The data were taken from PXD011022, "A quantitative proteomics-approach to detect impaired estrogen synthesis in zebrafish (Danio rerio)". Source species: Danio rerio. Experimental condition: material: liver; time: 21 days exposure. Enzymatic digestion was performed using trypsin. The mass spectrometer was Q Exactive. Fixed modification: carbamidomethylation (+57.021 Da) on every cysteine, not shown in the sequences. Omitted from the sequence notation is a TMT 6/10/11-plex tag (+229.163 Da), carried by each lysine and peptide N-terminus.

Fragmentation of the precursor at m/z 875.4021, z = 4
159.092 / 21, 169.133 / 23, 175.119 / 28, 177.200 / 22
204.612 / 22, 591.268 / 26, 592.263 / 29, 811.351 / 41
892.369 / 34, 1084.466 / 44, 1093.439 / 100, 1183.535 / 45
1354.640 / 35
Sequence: DSCQGDSGGPVVCNNQLQGIVSWGYGCAQR
How sure: very likely
Other possibilities: none
Modifications: only the fixed ones
Formula: C141[13C]4H225N44[15N]O50S3
Precursor mass error: +2.3 ppm
Backbone bonds with an ion: 8 of 29
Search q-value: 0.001
Precursor neutral mass: 3497.579 Da
Peak identities: 159.092 = W immonium; 175.119 = y1; 591.268 = y5; 592.263 = b3; 811.351 = y7; 892.369 = b6; 1084.466 = y9; 1093.439 = b9; 1183.535 = y10